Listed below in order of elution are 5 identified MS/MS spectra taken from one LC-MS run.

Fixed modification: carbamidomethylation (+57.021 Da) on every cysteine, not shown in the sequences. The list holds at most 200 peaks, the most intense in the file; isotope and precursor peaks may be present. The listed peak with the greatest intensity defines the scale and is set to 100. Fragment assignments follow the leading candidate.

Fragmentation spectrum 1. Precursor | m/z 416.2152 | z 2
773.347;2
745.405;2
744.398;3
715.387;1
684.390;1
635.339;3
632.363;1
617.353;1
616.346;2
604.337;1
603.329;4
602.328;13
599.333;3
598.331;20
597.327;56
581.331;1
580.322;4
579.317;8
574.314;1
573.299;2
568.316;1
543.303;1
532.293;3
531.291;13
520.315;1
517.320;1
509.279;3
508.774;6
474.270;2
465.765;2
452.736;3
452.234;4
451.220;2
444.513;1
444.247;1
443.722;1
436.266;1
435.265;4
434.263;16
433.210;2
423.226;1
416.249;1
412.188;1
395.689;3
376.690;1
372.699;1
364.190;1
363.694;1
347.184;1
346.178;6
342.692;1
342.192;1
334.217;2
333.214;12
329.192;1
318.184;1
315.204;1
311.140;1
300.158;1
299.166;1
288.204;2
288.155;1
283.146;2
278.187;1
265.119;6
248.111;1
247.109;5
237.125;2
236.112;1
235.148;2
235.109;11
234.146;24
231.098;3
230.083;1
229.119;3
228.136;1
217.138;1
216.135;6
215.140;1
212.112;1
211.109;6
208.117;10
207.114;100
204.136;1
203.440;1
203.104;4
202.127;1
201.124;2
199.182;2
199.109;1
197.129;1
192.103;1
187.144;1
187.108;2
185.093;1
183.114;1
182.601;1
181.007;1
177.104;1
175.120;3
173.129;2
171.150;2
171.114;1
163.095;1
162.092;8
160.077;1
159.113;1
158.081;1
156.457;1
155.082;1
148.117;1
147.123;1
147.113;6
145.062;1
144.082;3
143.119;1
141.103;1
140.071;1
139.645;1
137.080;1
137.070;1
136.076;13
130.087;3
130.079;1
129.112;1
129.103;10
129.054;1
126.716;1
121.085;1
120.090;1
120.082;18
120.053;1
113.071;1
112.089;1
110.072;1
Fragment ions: y1 = 147.113 | y2 = 234.146 | y3 = 333.214 | y4 = 434.263 | y5 = 597.327 | y5²⁺ = 299.166 | y6 = 744.398 | y6²⁺ = 372.699 | b2 = 235.109 | y1-H2O = 129.103 | y1-NH3 = 130.087 | y2-H2O = 216.135 | y3-H2O = 315.204 | y5-H2O = 579.317 | y6-H2O²⁺ = 363.694 | y6-NH3²⁺ = 364.190 | a2 = 207.114 | internal-VS-CO = 159.113 | internal-TV-CO = 173.129 | internal-TV-H2O = 183.114 | internal-VS = 187.108 | internal-TV = 201.124 | internal-YT-CO = 237.125 | internal-YT-H2O = 247.109 | internal-YT = 265.119 | internal-FY-CO = 283.146 | internal-TVS = 288.155 | internal-FY = 311.140 | internal-FYT = 412.188 | internal-YTVS = 451.220 | Imm-F = 120.082 | Imm-Y = 136.076 | Imm-F+i = 121.085 | Imm-Y+i = 137.080 | y1+i = 148.117 | internal-TV+i = 202.127 | a2+i = 208.117 | y2-H2O+i = 217.138 | y2+i = 235.148 | b2+i = 236.112 | internal-YT-H2O+i = 248.111 | y3+i = 334.217 | y4+i = 435.265 | y4+2i = 436.266 | y5-H2O+i = 580.322 | y5-H2O+2i = 581.331 | y5+i = 598.331 | y5+2i = 599.333 | y6+i = 745.405
Candidate: SFYTVSK (confidence 0.90)
Elemental formula: C39H58N8O12; Error: -1.9 ppm; Intensity explained: 73%; From protein: Myosin light chain kinase family member 4 (MYLK4, Q86YV6); Observed mass: 830.416 Da

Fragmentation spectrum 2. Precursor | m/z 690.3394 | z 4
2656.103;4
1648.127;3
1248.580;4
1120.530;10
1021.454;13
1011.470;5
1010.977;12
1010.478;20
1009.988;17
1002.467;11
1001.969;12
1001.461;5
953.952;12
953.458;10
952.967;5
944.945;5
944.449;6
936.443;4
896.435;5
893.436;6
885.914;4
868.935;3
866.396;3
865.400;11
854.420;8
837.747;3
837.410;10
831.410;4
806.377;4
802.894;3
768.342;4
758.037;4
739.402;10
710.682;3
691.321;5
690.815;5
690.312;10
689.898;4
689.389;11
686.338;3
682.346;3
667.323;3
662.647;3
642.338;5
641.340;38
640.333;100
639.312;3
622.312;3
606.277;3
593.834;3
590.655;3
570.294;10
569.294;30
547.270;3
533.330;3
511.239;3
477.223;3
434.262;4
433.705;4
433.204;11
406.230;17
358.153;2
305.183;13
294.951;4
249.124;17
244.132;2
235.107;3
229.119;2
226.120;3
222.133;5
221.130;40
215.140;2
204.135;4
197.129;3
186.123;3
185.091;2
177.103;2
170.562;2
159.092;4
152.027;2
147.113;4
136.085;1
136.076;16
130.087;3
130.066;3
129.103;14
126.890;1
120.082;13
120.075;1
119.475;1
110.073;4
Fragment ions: y1 = 147.113 | y2 = 204.135 | y3 = 305.183 | y4 = 406.230 | y5 = 569.294 | y6 = 640.333 | y7 = 739.402 | y16²⁺ = 868.935 | y17³⁺ = 622.312 | b2 = 249.124 | b5 = 606.277 | b8 = 1021.454 | b8²⁺ = 511.239 | b9 = 1120.530 | b10 = 1248.580 | b13²⁺ = 802.894 | b16²⁺ = 952.967 | b17²⁺ = 1009.988 | y1-H2O = 129.103 | y1-NH3 = 130.087 | y2-H2O = 186.123 | b16-NH3²⁺ = 944.449 | b17-NH3²⁺ = 1001.461 | a2 = 221.130 | internal-ID = 229.119 | internal-AY = 235.107 | internal-DK = 244.132 | internal-YGH = 358.153 | Imm-H = 110.073 | Imm-F = 120.082 | Imm-Y = 136.076 | Imm-W = 159.092 | a2+i = 222.133 | y5+i = 570.294 | y6+i = 641.340 | y6+2i = 642.338 | b16-NH3²⁺+i = 944.945 | b17-NH3²⁺+i = 1001.969 | b17-NH3²⁺+2i = 1002.467
Candidate: TFYGHTWQVQDKIDANNVAYTTGK selected as M+1 (confidence 0.85)
Elemental formula: C124H181N33O39; Intensity explained: 65%; From protein: Gamma-butyrobetaine dioxygenase (BBOX1, O75936); Observed mass: 2757.328 Da (M+1 peak)

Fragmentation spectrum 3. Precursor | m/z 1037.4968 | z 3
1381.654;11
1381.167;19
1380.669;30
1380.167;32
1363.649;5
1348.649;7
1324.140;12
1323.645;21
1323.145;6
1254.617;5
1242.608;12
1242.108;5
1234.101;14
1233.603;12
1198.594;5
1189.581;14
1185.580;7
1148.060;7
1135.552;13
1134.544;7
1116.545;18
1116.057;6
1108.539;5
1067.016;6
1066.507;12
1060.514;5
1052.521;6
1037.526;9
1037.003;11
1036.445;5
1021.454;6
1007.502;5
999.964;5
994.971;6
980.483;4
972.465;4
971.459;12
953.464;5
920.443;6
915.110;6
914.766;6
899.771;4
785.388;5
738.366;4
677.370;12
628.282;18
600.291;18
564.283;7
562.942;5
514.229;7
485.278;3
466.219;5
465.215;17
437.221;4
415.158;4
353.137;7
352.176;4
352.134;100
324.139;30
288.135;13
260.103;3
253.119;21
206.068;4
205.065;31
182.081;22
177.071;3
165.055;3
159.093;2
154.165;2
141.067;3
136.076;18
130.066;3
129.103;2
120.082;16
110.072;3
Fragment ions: y1 = 182.081 | y2 = 253.119 | y9 = 1007.502 | y20²⁺ = 1185.580 | y21²⁺ = 1242.108 | y22²⁺ = 1323.645 | b2 = 205.065 | b3 = 352.134 | b4 = 465.215 | b5 = 628.282 | b16²⁺ = 994.971 | b18²⁺ = 1116.545 | b22²⁺ = 1323.145 | b23²⁺ = 1380.167 | y18-H2O²⁺ = 1052.521 | y21-NH3²⁺ = 1233.603 | b2-CH4SO = 141.067 | b3-CH4SO = 288.135 | b5-CH4SO = 564.283 | b6-CH4SO = 677.370 | b8-H2O = 971.459 | b9-H2O = 1134.544 | a2 = 177.071 | a3 = 324.139 | a4 = 437.221 | a5 = 600.291 | internal-DANN = 415.158 | internal-QDKI = 485.278 | Imm-H = 110.072 | Imm-F = 120.082 | Imm-Y = 136.076 | Imm-W = 159.093 | b2+i = 206.068 | b3+i = 353.137 | b4+i = 466.219 | b8-H2O+i = 972.465 | y21-NH3²⁺+i = 1234.101 | y21²⁺+i = 1242.608 | y22²⁺+i = 1324.140 | b23²⁺+i = 1380.669 | b23²⁺+2i = 1381.167
Candidate: M[+15.9949]GFLYLTFYGHTWQVQDKIDANNVAY (confidence 0.90)
Elemental formula: C145H204N34O41S; Error: +1.3 ppm; Intensity explained: 74%; From protein: Gamma-butyrobetaine dioxygenase (BBOX1, O75936); Observed mass: 3109.469 Da

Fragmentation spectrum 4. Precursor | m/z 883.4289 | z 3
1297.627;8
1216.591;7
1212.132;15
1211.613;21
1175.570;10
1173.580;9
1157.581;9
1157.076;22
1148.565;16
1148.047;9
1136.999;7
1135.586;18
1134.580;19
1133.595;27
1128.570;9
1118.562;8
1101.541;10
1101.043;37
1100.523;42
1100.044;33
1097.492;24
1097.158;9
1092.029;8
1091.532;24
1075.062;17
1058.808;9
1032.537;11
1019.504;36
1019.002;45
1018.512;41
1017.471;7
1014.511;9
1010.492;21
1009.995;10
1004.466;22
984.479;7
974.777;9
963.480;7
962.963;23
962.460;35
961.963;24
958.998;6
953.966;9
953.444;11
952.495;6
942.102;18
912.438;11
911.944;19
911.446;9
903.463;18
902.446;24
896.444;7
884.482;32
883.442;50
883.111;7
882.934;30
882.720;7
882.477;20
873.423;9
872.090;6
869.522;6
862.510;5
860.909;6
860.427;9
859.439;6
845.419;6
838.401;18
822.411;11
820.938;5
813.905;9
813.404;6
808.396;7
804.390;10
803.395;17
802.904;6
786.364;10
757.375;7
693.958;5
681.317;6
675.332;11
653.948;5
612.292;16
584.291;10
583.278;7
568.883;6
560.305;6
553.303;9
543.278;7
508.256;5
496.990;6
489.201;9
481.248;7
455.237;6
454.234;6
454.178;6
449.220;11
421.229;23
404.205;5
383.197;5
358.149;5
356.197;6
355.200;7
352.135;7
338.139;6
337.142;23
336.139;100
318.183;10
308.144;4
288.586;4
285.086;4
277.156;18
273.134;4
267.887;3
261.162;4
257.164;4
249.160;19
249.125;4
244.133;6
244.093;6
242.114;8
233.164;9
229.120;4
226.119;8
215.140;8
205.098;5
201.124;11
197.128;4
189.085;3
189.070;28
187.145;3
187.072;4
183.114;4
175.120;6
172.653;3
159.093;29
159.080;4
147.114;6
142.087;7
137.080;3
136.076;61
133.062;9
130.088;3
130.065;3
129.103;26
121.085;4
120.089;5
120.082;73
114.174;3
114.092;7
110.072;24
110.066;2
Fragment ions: y1 = 133.062 | y5 = 560.305 | y6 = 675.332 | y7 = 803.395 | y8 = 902.446 | y10 = 1216.591 | y15²⁺ = 911.446 | y16²⁺ = 961.963 | y17²⁺ = 1018.512 | y18²⁺ = 1100.044 | b2 = 189.070 | b3 = 336.139 | b4 = 449.220 | b5 = 612.292 | b14²⁺ = 873.423 | y2-NH3 = 187.072 | y5-NH3 = 543.278 | y7-NH3 = 786.364 | y16-NH3²⁺ = 953.444 | y17-NH3²⁺ = 1009.995 | y18-NH3²⁺ = 1091.532 | y19-NH3²⁺ = 1148.047 | b7-H2O = 808.396 | b9-H2O = 1118.562 | b10-H2O = 1175.570 | a3 = 308.144 | a4 = 421.229 | a5 = 584.291 | internal-LT-CO = 187.145 | internal-LT-H2O = 197.128 | internal-ID-CO = 201.124 | internal-GF = 205.098 | internal-LT = 215.140 | internal-ID = 229.120 | internal-FL-CO = 233.164 | internal-QD = 244.093 | internal-DK = 244.133 | internal-TF = 249.125 | internal-LY-CO = 249.160 | internal-FL = 261.162 | internal-LY = 277.156 | internal-GFL = 318.183 | internal-QVQ = 356.197 | internal-GFLY = 481.248 | Imm-H = 110.072 | Imm-F = 120.082 | Imm-Y = 136.076 | Imm-W = 159.093 | Imm-F+i = 121.085 | Imm-Y+i = 137.080 | b3+i = 337.142 | y15²⁺+i = 911.944 | y15²⁺+2i = 912.438 | y16²⁺+i = 962.460 | y16²⁺+2i = 962.963 | y17-NH3²⁺+i = 1010.492 | y18-NH3²⁺+i = 1092.029
Candidate: MGFLYLTFYGHTWQVQDKIDAN selected as M+1 (confidence 0.85)
Elemental formula: C124H175N29O34S; Intensity explained: 48%; From protein: Gamma-butyrobetaine dioxygenase (BBOX1, O75936); Observed mass: 2647.265 Da (M+1 peak)

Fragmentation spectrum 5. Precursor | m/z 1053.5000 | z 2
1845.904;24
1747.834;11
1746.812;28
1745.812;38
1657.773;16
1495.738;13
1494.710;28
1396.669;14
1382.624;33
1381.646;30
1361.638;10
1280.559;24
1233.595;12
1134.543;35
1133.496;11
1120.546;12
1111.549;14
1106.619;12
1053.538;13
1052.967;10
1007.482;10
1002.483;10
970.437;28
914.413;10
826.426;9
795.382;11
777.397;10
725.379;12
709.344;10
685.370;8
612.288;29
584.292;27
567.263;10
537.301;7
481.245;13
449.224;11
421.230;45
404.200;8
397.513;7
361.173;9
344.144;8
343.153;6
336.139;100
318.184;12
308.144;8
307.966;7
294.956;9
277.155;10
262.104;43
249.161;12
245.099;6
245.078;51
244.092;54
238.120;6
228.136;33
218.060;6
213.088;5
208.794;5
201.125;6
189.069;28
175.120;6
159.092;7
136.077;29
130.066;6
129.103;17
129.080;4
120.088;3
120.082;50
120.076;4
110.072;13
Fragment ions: y2 = 262.104 | y3 = 361.173 | y8 = 970.437 | y9 = 1133.496 | y9²⁺ = 567.263 | y10 = 1280.559 | y12 = 1494.710 | y13 = 1657.773 | b2 = 189.069 | b3 = 336.139 | b4 = 449.224 | b5 = 612.288 | b6 = 725.379 | b7 = 826.426 | b14 = 1745.812 | y2-H2O = 244.092 | y2-NH3 = 245.078 | y3-NH3 = 344.144 | a3 = 308.144 | a4 = 421.230 | a5 = 584.292 | internal-QV = 228.136 | internal-LY-CO = 249.161 | internal-LY = 277.155 | internal-GFL = 318.184 | internal-GFLY = 481.245 | Imm-H = 110.072 | Imm-F = 120.082 | Imm-Y = 136.077 | Imm-W = 159.092 | b14+i = 1746.812
Candidate: MGFLYLTFYGHTWQVQD (confidence 0.99)
Elemental formula: C101H136N22O26S; Error: +6.5 ppm; Intensity explained: 65%; From protein: Gamma-butyrobetaine dioxygenase (BBOX1, O75936); Observed mass: 2104.985 Da

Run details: The material is from Homo sapiens. Fragmentation was done with HCD.